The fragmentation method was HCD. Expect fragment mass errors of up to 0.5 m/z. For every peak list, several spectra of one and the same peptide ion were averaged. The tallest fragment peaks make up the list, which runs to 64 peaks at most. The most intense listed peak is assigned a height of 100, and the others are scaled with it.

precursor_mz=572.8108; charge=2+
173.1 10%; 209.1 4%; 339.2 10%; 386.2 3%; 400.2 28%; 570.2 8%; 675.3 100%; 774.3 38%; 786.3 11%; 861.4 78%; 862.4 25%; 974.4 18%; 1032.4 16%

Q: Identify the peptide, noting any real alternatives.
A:
  GLLSVSGMPQR: 0.99

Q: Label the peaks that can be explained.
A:
400.2: y3
570.2: y5-H2O
675.3: y6
774.3: y7
861.4: y8
862.4: y8 isotope
974.4: y9